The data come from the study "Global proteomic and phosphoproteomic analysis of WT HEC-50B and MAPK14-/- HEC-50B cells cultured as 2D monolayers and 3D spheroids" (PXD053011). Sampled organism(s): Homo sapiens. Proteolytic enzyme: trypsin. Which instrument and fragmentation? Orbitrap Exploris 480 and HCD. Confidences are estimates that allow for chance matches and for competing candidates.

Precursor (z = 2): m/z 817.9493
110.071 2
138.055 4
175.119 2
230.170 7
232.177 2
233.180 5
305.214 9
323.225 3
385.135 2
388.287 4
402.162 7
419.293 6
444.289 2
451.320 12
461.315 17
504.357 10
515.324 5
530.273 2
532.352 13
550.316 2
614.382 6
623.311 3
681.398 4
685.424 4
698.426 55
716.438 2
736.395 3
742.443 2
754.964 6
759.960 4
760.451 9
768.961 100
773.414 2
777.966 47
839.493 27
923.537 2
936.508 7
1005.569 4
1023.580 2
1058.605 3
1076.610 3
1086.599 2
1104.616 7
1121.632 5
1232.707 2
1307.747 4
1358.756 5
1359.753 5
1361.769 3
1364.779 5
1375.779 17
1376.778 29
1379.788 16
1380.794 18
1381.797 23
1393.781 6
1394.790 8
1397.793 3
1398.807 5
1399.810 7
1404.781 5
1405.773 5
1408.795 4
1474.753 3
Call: (tmtpro)-RAPS(ph)PGAYK(tmtpro)
Confidence: confident
Also possible: none in contention
PTMs: a TMTpro tag on the N-terminus, phosphorylation on S4 and a TMTpro tag on K9; Formula: C58[13C]14H118N15[15N]4O21P; Theoretical neutral mass: 1633.8838 Da; Bond coverage: 7 of 8; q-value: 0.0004; Organism: Homo sapiens
Assignments: 451.320 = y1+, 614.382 = y2+, 685.424 = y3+, 742.443 = y4+, 839.493 = y5+, 461.315 = b1+, 532.352 = b2+, 1005.569 = y7-H3PO4+, 1076.610 = y8-H3PO4+, 515.324 = b2-NH3+, 698.426 = b4-H3PO4+, 923.537 = b7-H3PO4+, 1086.599 = b8-H3PO4+, 504.357 = a2+, 768.961 = precursor-H3PO4++, 305.214 = cleaved tag